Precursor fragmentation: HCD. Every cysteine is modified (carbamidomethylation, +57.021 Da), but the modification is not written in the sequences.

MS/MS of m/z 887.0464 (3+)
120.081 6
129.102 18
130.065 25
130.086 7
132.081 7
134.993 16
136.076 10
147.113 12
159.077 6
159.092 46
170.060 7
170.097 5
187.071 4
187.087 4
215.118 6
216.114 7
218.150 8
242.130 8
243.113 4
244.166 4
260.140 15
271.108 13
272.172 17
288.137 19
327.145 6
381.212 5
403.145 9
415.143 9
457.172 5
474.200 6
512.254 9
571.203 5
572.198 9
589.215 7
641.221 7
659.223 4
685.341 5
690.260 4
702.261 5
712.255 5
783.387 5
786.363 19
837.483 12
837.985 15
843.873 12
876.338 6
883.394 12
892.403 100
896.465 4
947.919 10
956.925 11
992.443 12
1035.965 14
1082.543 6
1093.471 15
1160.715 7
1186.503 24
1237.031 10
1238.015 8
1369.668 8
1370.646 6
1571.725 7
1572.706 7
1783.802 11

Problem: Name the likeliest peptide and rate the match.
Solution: WTGEDSAEPN(deam)SDSAEWIRDMYAK
Certainty: 0.99

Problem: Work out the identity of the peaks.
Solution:
129.102 y1-H2O
130.086 y1-NH3
136.076 Y immonium
147.113 y1
159.077 internal TG
159.092 W immonium
187.071 internal GE
218.150 y2
260.140 a2
288.137 b2
327.145 b3-H2O
381.212 y3
403.145 internal TGED
415.143 internal PN(deam)SD
474.200 b4
512.254 y4
685.341 y11++
783.387 y6
786.363 y13++
843.873 y14++
876.338 b8
883.394 y15-H2O++
892.403 y15++
896.465 y7
947.919 y16-H2O++
956.925 y16++
992.443 y17++
1035.965 y18++
1082.543 y8
1093.471 y19++
1186.503 y21++
1237.031 y22++
1369.668 y11
1571.725 y13
1783.802 y15

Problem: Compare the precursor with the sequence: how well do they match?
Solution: The theoretical value, m/z 887.0466, yields a relative error of -0.2 ppm.

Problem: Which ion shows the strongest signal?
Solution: Assignment for m/z 892.403: y15++, i.e. the last 15 residues (PNSDSAEWIRDMYAK), charge 2+.

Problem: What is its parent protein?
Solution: Extracellular superoxide dismutase [Cu-Zn] (SOD3, P08294), residues 19 to 41.